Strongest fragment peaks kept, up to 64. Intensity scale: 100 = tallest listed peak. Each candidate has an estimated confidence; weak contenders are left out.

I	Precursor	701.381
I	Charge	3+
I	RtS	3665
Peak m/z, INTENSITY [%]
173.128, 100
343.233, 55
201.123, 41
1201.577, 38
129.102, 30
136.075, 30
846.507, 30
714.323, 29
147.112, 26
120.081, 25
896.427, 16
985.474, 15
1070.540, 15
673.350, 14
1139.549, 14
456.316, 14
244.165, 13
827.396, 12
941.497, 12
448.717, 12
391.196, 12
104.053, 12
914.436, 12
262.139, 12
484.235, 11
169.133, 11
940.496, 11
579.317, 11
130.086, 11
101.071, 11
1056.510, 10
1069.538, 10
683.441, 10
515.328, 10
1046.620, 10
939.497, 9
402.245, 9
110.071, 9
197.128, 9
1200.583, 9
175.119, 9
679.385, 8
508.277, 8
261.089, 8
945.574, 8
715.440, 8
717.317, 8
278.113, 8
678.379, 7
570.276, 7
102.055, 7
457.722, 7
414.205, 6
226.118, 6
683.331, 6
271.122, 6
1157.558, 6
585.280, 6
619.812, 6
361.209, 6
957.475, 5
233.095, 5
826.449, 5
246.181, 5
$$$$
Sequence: MRPEAELSAATVYNLLPVK [99%]
Modifications: none | Bond coverage: 13 of 18 | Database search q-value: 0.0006 | Protein match: Alpha-2-macroglobulin (A2M, Q7SIH1)
Peak identities: 102.055 [E immonium], 104.053 [M immonium], 129.102 [y1-H2O], 130.086 [y1-NH3], 136.075 [Y immonium], 147.112 [y1], 169.133 [internal PV-CO], 173.128 [internal LS-CO], 197.128 [internal PV], 201.123 [internal LS], 246.181 [y2], 271.122 [b2-NH3], 278.113 [internal YN], 343.233 [y3], 391.196 [internal YNL], 414.205 [b7^2], 448.717 [b8-H2O^2], 456.316 [y4], 457.722 [b8^2], 484.235 [b9-H2O^2], 570.276 [b11-H2O^2], 585.280 [b5], 619.812 [b12-H2O^2], 683.441 [y6], 714.323 [b6], 846.507 [y7], 896.427 [b8-H2O], 914.436 [b8], 945.574 [y8], 957.475 [a9], 985.474 [b9], 1046.620 [y9], 1056.510 [b10], 1139.549 [b11-H2O], 1157.558 [b11]

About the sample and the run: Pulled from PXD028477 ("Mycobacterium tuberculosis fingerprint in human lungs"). Species listed for the study: Homo sapiens and Mycobacterium tuberculosis H37Rv. Conditions of this sample: material: exhaled breath condensate; extract: total protein, trypsin digest. Proteolytic enzyme: trypsin. Source instrument: Q Exactive HF-X.